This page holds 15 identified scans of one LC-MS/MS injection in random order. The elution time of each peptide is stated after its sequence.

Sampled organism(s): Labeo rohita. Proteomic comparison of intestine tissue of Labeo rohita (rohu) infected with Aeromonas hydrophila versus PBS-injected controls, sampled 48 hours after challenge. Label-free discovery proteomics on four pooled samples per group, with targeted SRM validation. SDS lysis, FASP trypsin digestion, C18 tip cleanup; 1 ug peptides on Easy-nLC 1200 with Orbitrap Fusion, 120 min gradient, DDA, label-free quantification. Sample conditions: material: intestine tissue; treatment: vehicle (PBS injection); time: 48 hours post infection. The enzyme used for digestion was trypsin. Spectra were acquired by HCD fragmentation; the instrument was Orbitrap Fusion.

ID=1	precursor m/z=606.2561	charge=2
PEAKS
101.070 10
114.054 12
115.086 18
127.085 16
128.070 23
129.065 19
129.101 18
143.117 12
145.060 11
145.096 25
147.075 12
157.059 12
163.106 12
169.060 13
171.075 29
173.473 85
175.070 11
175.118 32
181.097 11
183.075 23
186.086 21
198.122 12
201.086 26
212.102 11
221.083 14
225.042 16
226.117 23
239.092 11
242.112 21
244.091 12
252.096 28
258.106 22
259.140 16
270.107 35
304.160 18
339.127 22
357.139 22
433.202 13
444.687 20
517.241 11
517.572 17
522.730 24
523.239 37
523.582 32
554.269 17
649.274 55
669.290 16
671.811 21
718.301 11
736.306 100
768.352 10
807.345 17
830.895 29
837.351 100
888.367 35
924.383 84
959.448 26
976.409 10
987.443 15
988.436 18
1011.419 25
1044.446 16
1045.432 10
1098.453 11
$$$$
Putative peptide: [Acetyl]-ASSSTSSEEER (confidence 0.99)
Peak identities: 114.054 [b1] | 175.118 [y1] | 183.075 [b2-H2O] | 201.086 [b2] | 270.107 [b3-H2O] | 304.160 [y2] | 357.139 [b4-H2O] | 433.202 [y3] | 649.274 [y5] | 718.301 [y6-H2O] | 736.306 [y6] | 837.351 [y7] | 924.383 [y8] | 1011.419 [y9] | 1098.453 [y10]
Elution time: 22.9 minutes

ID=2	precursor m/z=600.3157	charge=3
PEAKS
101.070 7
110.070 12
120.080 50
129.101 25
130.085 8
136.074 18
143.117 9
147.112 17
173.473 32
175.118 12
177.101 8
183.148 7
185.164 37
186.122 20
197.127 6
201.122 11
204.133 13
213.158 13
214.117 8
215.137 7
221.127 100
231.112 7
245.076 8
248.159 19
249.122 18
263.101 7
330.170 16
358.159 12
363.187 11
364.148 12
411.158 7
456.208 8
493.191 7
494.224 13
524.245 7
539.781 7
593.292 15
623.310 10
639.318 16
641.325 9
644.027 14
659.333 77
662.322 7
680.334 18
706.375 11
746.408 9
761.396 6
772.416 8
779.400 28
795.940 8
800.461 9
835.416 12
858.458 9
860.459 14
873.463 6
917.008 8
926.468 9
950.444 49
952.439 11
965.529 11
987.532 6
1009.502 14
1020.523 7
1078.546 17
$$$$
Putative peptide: DGHTIVGVFTIPDKDGK (confidence 0.99)
Peak identities: 110.070 [imm H] | 120.080 [imm F] | 129.101 [y1-H2O] | 130.085 [y1-NH3] | 147.112 [y1] | 186.122 [y2-H2O] | 204.133 [y2] | 330.170 [y6²⁺] | 411.158 [b4] | 456.208 [PDKD internal] | 524.245 [b5] | 623.310 [b6] | 641.325 [y6-H2O] | 659.333 [y6] | 662.322 [b7-H2O] | 680.334 [b7] | 761.396 [b8-H2O] | 772.416 [y7] | 779.400 [b8] | 873.463 [y8] | 926.468 [b9] | 1009.502 [b10-H2O] | 1020.523 [y9]
Looks chimeric with: TFDEIVMDTK (2+, m/z 599.79): 248.159 [y2] | 249.122 [b2] | 363.187 [y3] | 364.148 [b3] | 493.191 [b4] | 494.224 [y4] | 593.292 [y5] | 706.375 [y6] | 835.416 [y7] | 950.444 [y8]
Elution time: 62.1 minutes

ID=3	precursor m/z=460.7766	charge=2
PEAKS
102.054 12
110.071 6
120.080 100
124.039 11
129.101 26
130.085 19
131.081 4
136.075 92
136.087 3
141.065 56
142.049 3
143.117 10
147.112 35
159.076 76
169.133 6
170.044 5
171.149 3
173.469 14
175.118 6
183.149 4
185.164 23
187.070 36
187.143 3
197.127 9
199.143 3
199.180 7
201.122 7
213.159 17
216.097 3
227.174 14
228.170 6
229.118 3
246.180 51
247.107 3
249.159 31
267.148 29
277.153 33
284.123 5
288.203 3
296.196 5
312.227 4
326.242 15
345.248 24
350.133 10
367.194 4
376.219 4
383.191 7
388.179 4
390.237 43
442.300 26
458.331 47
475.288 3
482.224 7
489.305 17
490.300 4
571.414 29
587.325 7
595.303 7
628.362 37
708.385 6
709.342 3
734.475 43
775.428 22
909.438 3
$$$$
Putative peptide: GEYILVVK (confidence 0.99)
Peak identities: 102.054 [imm E] | 129.101 [y1-H2O] | 130.085 [y1-NH3] | 136.075 [imm Y] | 147.112 [y1] | 159.076 [a2] | 187.070 [b2] | 228.170 [y2-H2O] | 246.180 [y2] | 312.227 [LVV internal] | 326.242 [ILV internal] | 345.248 [y3] | 350.133 [b3] | 390.237 [YIL internal] | 458.331 [y4] | 489.305 [YILV internal] | 571.414 [y5] | 734.475 [y6]
Elution time: 55.0 minutes

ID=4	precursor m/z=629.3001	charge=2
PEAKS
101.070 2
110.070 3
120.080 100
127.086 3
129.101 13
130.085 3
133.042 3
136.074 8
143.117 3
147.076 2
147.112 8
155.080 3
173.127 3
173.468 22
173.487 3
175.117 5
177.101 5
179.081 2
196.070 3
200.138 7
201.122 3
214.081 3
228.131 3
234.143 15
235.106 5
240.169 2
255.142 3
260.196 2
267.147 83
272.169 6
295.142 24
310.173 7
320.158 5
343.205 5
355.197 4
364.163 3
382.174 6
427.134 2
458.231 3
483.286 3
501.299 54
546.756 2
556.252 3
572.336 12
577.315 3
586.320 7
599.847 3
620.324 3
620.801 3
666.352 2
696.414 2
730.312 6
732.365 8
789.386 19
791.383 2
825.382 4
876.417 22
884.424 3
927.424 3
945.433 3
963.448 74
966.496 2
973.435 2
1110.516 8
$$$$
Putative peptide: FFSSGC[Carbamidomethyl]APGISK (confidence 0.99)
Peak identities: 120.080 [imm F] | 127.086 [PG-CO internal] | 129.101 [y1-H2O] | 130.085 [y1-NH3] | 133.042 [imm C(cam)] | 147.112 [y1] | 155.080 [PG internal] | 173.127 [IS-CO internal] | 201.122 [IS internal] | 234.143 [y2] | 235.106 [FS internal] | 267.147 [a2] | 295.142 [b2] | 355.197 [PGIS internal] | 364.163 [b3-H2O] | 382.174 [b3] | 483.286 [y5-H2O] | 501.299 [y5] | 546.756 [y11-H2O²⁺] | 572.336 [y6] | 732.365 [y7] | 789.386 [y8] | 876.417 [y9] | 945.433 [y10-H2O] | 963.448 [y10] | 1110.516 [y11]
Elution time: 49.4 minutes

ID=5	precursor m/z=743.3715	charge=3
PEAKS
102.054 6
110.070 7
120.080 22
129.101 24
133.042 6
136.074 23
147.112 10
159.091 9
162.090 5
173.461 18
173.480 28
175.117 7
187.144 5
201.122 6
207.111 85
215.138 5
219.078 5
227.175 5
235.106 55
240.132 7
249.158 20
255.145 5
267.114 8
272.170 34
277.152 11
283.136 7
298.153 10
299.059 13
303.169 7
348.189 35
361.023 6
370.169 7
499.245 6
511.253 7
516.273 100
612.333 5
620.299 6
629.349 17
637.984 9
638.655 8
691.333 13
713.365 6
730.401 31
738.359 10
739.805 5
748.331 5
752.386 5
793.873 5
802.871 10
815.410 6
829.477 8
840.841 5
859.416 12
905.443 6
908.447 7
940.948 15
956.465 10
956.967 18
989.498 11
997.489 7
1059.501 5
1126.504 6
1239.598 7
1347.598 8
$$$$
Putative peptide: SFLYIEKDQDC[Carbamidomethyl]VTLPANSK (confidence 0.99)
Peak identities: 102.054 [imm E] | 120.080 [imm F] | 129.101 [y1-H2O] | 133.042 [imm C(cam)] | 136.074 [imm Y] | 147.112 [y1] | 187.144 [TL-CO internal] | 201.122 [VT internal] | 207.111 [a2] | 215.138 [TL internal] | 235.106 [b2] | 249.158 [LY-CO internal] | 277.152 [LY internal] | 283.136 [PAN internal] | 348.189 [b3] | 370.169 [PANS internal] | 499.245 [y5-NH3] | 511.253 [b4] | 516.273 [y5] | 612.333 [y6-NH3] | 620.299 [b10²⁺] | 629.349 [y6] | 713.365 [y7-NH3] | 730.401 [y7] | 738.359 [y13²⁺] | 793.873 [y14-H2O²⁺] | 802.871 [y14²⁺] | 829.477 [y8] | 859.416 [y15²⁺] | 905.443 [b15²⁺] | 940.948 [b16²⁺] | 989.498 [y9] | 997.489 [y17²⁺] | 1239.598 [b10] | 1347.598 [y12]
Elution time: 64.5 minutes

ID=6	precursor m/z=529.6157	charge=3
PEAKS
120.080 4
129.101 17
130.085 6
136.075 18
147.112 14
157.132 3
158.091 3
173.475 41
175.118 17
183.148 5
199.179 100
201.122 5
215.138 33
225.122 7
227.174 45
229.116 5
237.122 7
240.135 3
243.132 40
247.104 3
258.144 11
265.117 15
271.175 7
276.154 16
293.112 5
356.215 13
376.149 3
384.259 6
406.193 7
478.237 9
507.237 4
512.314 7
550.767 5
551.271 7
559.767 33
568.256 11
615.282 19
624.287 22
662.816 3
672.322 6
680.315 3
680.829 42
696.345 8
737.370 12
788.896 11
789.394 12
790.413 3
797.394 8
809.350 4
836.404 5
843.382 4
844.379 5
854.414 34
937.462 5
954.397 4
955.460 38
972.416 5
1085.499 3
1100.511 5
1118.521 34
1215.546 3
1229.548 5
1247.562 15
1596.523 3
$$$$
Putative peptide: LLLEYTGTKYEEK (confidence 0.99)
Peak identities: 129.101 [y1-H2O] | 130.085 [y1-NH3] | 136.075 [imm Y] | 147.112 [y1] | 199.179 [a2] | 215.138 [LE-CO internal] | 225.122 [LE-H2O internal] | 227.174 [b2] | 237.122 [YT-CO internal] | 243.132 [LE internal] | 247.104 [YT-H2O internal] | 258.144 [y2-H2O] | 265.117 [YT internal] | 276.154 [y2] | 293.112 [EY internal] | 356.215 [LLE internal] | 406.193 [LEY internal] | 478.237 [y8²⁺] | 507.237 [LEYT internal] | 550.767 [y9-H2O²⁺] | 559.767 [y9²⁺] | 568.256 [y4] | 615.282 [y10-H2O²⁺] | 624.287 [y10²⁺] | 672.322 [y11-NH3²⁺] | 680.829 [y11²⁺] | 696.345 [y5] | 737.370 [y12²⁺] | 790.413 [b7] | 797.394 [y6] | 836.404 [y7-H2O] | 854.414 [y7] | 937.462 [y8-H2O] | 955.460 [y8] | 1100.511 [y9-H2O] | 1118.521 [y9] | 1229.548 [y10-H2O] | 1247.562 [y10]
Elution time: 51.5 minutes

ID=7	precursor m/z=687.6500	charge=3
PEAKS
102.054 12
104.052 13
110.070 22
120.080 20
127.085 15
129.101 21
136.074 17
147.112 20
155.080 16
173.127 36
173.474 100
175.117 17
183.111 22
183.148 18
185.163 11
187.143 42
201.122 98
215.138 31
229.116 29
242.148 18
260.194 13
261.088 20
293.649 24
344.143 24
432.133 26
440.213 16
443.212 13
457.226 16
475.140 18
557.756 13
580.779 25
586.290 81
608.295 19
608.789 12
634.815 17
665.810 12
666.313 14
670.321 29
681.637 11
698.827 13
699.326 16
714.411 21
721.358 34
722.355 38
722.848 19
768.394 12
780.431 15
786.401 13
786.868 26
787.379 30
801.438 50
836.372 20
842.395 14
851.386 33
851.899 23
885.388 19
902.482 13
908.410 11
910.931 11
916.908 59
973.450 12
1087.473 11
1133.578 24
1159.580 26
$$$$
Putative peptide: EVMEELDKNHDGEVNFR (confidence 0.99)
Peak identities: 102.054 [a1] | 104.052 [imm M] | 110.070 [imm H] | 120.080 [imm F] | 175.117 [y1] | 201.122 [a2] | 229.116 [b2] | 608.295 [y10²⁺] | 665.810 [y11²⁺] | 666.313 [y11²⁺ M+1] | 681.637 [precursor-H2O³⁺] | 721.358 [y6] | 722.355 [y12²⁺] | 786.868 [y13²⁺] | 836.372 [y7] | 842.395 [y14-H2O²⁺] | 851.386 [y14²⁺] | 908.410 [y15-NH3²⁺] | 916.908 [y15²⁺] | 973.450 [y8] | 1087.473 [y9]
Elution time: 49.6 minutes

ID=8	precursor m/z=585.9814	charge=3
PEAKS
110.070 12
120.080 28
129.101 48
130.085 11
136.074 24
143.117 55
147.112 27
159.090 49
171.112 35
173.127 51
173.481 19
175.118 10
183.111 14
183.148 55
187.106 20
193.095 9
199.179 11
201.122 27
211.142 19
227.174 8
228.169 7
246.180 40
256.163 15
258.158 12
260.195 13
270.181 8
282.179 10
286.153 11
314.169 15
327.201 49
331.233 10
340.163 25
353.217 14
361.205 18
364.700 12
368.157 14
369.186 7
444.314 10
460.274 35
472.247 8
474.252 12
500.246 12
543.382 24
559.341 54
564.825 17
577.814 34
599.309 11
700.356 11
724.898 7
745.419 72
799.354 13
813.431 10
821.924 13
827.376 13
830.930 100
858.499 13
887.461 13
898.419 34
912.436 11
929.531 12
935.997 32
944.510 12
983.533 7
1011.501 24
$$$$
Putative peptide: VKDGPGGSEALWVVDVK (confidence 0.99)
Peak identities: 129.101 [y1-H2O] | 130.085 [y1-NH3] | 147.112 [y1] | 159.090 [imm W] | 211.142 [b2-NH3] | 228.169 [b2] | 246.180 [y2] | 314.169 [EAL internal] | 361.205 [y3] | 364.700 [y6-NH3²⁺] | 460.274 [y4] | 500.246 [EALW internal] | 559.341 [y5] | 745.419 [y6] | 827.376 [b9] | 858.499 [y7] | 898.419 [b10] | 929.531 [y8] | 1011.501 [b11]
Elution time: 63.9 minutes

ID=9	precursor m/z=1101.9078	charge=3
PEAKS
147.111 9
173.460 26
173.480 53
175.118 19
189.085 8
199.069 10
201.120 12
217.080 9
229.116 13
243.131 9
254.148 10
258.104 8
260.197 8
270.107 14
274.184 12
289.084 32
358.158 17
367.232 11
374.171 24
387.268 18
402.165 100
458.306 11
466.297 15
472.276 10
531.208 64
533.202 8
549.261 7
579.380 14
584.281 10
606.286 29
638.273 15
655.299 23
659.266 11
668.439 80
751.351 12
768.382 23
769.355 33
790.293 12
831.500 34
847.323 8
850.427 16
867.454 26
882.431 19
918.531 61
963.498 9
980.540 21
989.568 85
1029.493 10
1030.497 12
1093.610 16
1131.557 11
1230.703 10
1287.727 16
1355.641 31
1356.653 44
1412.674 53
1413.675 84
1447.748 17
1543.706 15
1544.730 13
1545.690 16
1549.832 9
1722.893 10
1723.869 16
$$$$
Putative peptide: DTANPGVLVLLGC[Carbamidomethyl]GTISSTC[Carbamidomethyl]GQLASYPLALVR (confidence 0.99)
Peak identities: 175.118 [y1] | 189.085 [a2] | 199.069 [b2-H2O] | 201.120 [IS internal] | 217.080 [b2] | 254.148 [PGV internal] | 270.107 [b3-H2O] | 274.184 [y2] | 367.232 [PGVL internal] | 387.268 [y3] | 402.165 [b4] | 458.306 [y4] | 466.297 [PGVLV internal] | 579.380 [PGVLVL internal] | 638.273 [b7-NH3] | 655.299 [b7] | 668.439 [y6] | 751.351 [b8-NH3] | 768.382 [b8] | 831.500 [y7] | 850.427 [b9-NH3] | 867.454 [b9] | 918.531 [y8] | 963.498 [b10-NH3] | 980.540 [b10] | 989.568 [y9] | 1093.610 [b11] | 1230.703 [y11] | 1287.727 [y12] | 1447.748 [y13] | 1722.893 [y16]
Elution time: 101.5 minutes

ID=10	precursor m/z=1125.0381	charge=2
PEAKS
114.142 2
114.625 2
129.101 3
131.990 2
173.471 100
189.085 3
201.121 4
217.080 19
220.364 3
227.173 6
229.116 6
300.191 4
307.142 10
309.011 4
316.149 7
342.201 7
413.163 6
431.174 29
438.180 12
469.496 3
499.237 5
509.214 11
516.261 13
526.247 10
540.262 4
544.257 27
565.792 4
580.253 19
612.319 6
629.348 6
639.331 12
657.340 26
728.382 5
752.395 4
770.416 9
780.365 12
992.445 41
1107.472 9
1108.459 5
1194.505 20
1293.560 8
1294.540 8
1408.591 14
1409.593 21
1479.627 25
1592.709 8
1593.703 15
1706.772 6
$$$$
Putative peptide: SEVDILIADVSDPDSLAAMC[Carbamidomethyl]K (confidence 0.99)
Peak identities: 129.101 [y1-H2O] | 189.085 [a2] | 201.121 [SL internal] | 217.080 [b2] | 227.173 [IL internal] | 229.116 [EV internal] | 307.142 [y2] | 316.149 [b3] | 342.201 [DIL internal] | 413.163 [b4-H2O] | 431.174 [b4] | 438.180 [y3] | 509.214 [y4] | 516.261 [a5] | 526.247 [b5-H2O] | 544.257 [b5] | 580.253 [y5] | 629.348 [a6] | 639.331 [b6-H2O] | 657.340 [b6] | 770.416 [b7] | 780.365 [y7] | 992.445 [y9] | 1107.472 [y10] | 1194.505 [y11] | 1293.560 [y12] | 1408.591 [y13] | 1409.593 [y13 M+1] | 1479.627 [y14] | 1592.709 [y15] | 1593.703 [y15 M+1]
Elution time: 97.3 minutes

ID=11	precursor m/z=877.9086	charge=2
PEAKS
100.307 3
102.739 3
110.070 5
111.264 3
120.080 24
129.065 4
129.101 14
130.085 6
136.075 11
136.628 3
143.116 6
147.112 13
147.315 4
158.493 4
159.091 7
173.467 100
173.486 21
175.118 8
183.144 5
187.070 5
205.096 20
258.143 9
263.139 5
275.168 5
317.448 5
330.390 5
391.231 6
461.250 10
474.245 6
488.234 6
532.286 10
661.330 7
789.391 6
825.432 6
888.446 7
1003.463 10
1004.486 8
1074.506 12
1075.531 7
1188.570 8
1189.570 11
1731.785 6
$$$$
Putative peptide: FGASGFNADVQEAWQK (confidence 0.99)
Peak identities: 120.080 [imm F] | 129.101 [y1-H2O] | 130.085 [y1-NH3] | 147.112 [y1] | 159.091 [imm W] | 205.096 [b2] | 258.143 [y2-NH3] | 275.168 [y2] | 461.250 [y3] | 532.286 [y4] | 661.330 [y5] | 789.391 [y6] | 888.446 [y7] | 1003.463 [y8] | 1074.506 [y9] | 1188.570 [y10] | 1189.570 [y10 M+1]
Elution time: 73.1 minutes

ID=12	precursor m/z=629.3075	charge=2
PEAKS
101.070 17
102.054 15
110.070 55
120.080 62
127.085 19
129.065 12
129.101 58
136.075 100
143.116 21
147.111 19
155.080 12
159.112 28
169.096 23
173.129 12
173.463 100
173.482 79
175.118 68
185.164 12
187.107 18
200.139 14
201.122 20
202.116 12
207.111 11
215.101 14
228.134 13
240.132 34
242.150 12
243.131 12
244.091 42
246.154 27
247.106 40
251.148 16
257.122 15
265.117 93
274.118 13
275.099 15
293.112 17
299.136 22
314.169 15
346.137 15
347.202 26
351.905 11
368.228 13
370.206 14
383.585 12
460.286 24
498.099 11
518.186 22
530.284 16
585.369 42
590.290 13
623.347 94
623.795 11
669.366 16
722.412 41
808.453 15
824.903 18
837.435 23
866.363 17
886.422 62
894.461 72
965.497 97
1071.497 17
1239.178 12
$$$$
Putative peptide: EYAGDVYLTAR (confidence 0.99)
Peak identities: 102.054 [a1] | 136.075 [imm Y] | 175.118 [y1] | 244.091 [AGD internal] | 246.154 [y2] | 265.117 [a2] | 275.099 [b2-H2O] | 293.112 [b2] | 346.137 [b3-H2O] | 347.202 [y3] | 460.286 [y4] | 518.186 [b5-H2O] | 623.347 [y5] | 722.412 [y6] | 837.435 [y7] | 894.461 [y8] | 965.497 [y9]
Elution time: 53.9 minutes

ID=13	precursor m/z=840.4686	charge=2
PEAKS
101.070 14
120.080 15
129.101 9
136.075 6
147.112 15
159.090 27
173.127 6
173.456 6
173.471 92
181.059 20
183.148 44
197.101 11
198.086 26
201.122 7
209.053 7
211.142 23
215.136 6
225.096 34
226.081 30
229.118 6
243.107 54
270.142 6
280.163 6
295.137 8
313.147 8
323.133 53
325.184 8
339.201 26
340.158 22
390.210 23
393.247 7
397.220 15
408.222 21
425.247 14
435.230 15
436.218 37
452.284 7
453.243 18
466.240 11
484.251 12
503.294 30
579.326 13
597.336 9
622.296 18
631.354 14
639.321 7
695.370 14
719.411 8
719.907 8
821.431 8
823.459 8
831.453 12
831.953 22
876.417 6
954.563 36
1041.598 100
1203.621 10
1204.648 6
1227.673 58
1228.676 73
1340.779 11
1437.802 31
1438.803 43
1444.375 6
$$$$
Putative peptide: QNPLWSLPLQLGWK (confidence 0.99)
Peak identities: 101.070 [a1] | 129.101 [y1-H2O] | 147.112 [y1] | 159.090 [imm W] | 173.127 [SL-CO internal] | 183.148 [PL-CO internal] | 201.122 [SL internal] | 211.142 [PL internal] | 225.096 [b2-H2O] | 226.081 [b2-NH3] | 243.107 [b2] | 323.133 [b3-NH3] | 325.184 [NPL internal] | 339.201 [PLQ internal] | 340.158 [b3] | 390.210 [y3] | 397.220 [PLW internal] | 425.247 [a4] | 435.230 [b4-H2O] | 436.218 [b4-NH3] | 452.284 [LPLQ internal] | 453.243 [b4] | 484.251 [PLWS internal] | 503.294 [y4] | 597.336 [PLWSL internal] | 622.296 [b5-NH3] | 631.354 [y5] | 639.321 [b5] | 719.411 [y12²⁺] | 719.907 [y12²⁺ M+1] | 821.431 [b7-H2O] | 831.453 [precursor-H2O²⁺] | 831.953 [precursor-NH3²⁺] | 954.563 [y8] | 1041.598 [y9] | 1227.673 [y10] | 1228.676 [y10 M+1] | 1340.779 [y11] | 1437.802 [y12] | 1438.803 [y12 M+1]
Elution time: 97.4 minutes

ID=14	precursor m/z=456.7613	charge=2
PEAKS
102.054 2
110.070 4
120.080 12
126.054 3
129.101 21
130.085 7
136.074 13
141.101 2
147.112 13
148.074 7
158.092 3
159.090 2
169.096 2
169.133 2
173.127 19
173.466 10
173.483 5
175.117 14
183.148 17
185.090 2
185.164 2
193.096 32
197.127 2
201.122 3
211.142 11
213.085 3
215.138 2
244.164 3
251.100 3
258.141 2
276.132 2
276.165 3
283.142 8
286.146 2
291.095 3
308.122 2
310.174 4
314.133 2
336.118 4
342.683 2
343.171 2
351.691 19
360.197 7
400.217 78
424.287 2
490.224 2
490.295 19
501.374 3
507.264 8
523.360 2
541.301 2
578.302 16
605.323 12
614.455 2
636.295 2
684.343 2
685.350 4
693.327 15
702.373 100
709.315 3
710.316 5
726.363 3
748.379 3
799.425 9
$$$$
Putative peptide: IPPDTLTR (confidence 0.99)
Peak identities: 158.092 [y1-NH3] | 175.117 [y1] | 183.148 [a2] | 185.090 [PD-CO internal] | 197.127 [TL-H2O internal] | 211.142 [b2] | 213.085 [PD internal] | 215.138 [TL internal] | 276.165 [y2] | 314.133 [PDT internal] | 342.683 [y6-H2O²⁺] | 351.691 [y6²⁺] | 400.217 [y7²⁺] | 490.295 [y4] | 605.323 [y5] | 685.350 [y6-NH3] | 702.373 [y6] | 799.425 [y7]
Elution time: 37.2 minutes

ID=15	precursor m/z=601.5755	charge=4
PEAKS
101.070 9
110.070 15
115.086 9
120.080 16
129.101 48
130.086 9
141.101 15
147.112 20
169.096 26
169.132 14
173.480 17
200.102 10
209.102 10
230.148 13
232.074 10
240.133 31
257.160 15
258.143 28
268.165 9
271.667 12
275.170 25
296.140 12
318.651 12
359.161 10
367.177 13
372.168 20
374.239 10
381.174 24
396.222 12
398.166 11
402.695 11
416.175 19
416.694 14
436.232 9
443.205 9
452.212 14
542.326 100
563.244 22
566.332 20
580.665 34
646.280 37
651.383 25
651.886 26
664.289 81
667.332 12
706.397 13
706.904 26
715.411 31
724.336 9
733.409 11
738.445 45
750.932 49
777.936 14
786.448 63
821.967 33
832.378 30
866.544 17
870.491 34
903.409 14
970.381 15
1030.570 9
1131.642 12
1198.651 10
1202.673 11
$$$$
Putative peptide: GDKDFTPAAAQVAHQKPVPAVQK (confidence 0.99)
Peak identities: 101.070 [imm Q] | 110.070 [imm H] | 120.080 [imm F] | 129.101 [y1-H2O] | 130.086 [y1-NH3] | 141.101 [PA-CO internal] | 147.112 [y1] | 169.096 [PA internal] | 200.102 [AQ internal] | 209.102 [AH internal] | 240.133 [PAA internal] | 257.160 [y2-H2O] | 258.143 [y2-NH3] | 268.165 [VPA internal] | 271.667 [y5²⁺] | 275.170 [y2] | 372.168 [b7-H2O²⁺] | 374.239 [y3] | 381.174 [b7²⁺] | 396.222 [PAVQ internal] | 398.166 [b4-H2O] | 416.175 [b4] | 416.694 [b8²⁺] | 443.205 [b9-H2O²⁺] | 452.212 [b9²⁺] | 542.326 [y5] | 563.244 [b5] | 566.332 [y10²⁺] | 580.665 [y17³⁺] | 646.280 [b6-H2O] | 651.383 [y12²⁺] | 651.886 [y12²⁺ M+1] | 664.289 [b6] | 706.904 [y13-NH3²⁺] | 715.411 [y13²⁺] | 738.445 [y7] | 750.932 [y14²⁺] | 777.936 [y15-NH3²⁺] | 786.448 [y15²⁺] | 821.967 [y16²⁺] | 832.378 [b8] | 866.544 [y8] | 870.491 [y17²⁺] | 903.409 [b9]
Elution time: 38.6 minutes